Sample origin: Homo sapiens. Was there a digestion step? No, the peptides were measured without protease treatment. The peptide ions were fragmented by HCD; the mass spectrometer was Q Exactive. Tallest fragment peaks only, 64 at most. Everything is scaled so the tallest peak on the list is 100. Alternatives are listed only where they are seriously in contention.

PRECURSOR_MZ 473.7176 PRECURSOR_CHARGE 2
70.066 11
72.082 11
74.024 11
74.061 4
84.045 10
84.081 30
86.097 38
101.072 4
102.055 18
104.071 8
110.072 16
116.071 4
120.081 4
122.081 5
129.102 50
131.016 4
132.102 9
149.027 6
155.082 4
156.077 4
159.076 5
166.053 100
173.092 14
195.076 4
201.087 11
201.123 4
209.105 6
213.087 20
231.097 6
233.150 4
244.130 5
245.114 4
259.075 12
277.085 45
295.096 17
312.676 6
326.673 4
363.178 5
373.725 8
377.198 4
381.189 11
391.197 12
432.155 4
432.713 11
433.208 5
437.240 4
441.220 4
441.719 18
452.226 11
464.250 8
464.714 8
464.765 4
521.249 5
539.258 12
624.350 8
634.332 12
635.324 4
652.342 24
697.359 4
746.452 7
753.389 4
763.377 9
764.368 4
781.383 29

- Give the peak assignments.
  y_1 +M(ox) 166.053; y_2 +E 295.096; b_4 452.226; b_5 +S 539.258; b_6 +L 652.342; b_6^2+ 326.673; b_7 +E 781.383; b_7^2+ 391.197; y_2-CH4SO 231.097; y_2-H2O 277.085; b_5-H2O 521.249; b_6-H2O 634.332; b_7-H2O 763.377; a_6 624.350; a_7 753.389; precursor-CH4SO^2+ 441.719; precursor-H2O^2+ 464.714; SL internal 201.123; Imm-E-H2O 84.045; Imm-K-NH3 84.081; Imm-L/I 86.097; Imm-E 102.055; Imm-H 110.072

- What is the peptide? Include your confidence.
  KEGHSLEM(ox)
Estimated probability: 0.99
Next best: none close